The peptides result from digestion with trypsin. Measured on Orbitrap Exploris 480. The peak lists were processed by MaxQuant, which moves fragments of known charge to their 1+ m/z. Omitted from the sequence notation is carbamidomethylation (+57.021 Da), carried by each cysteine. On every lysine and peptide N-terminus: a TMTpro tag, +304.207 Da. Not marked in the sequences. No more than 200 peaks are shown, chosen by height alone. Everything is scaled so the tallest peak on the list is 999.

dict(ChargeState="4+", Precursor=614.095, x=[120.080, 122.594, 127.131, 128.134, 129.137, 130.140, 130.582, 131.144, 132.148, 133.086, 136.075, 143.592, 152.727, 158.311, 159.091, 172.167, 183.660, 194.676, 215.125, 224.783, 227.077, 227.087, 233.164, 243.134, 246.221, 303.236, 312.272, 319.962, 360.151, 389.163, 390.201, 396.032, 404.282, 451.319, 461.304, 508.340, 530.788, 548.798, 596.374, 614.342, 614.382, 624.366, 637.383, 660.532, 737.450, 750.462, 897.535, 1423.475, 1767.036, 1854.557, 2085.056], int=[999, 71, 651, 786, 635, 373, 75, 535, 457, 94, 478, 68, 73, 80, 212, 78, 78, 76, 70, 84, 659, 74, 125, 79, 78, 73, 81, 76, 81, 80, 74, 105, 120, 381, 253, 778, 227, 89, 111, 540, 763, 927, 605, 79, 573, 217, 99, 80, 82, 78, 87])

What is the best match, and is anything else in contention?
VGYISTGGGAFLEFLEGK
Confidence: 99%

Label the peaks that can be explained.
immonium F at 120.080; tag reporter at 127.131; tag reporter at 128.134; tag reporter at 129.137; tag reporter at 130.140; tag reporter at 131.144; tag reporter at 132.148; immonium Y at 136.075; int LE at 243.134; int FLE at 390.201; b1 at 404.282; y1 at 451.319; b2 at 461.304; y2 at 508.340; a3 at 596.374; b3 at 624.366; y3 at 637.383; b4 at 737.450; y4 at 750.462; y5 at 897.535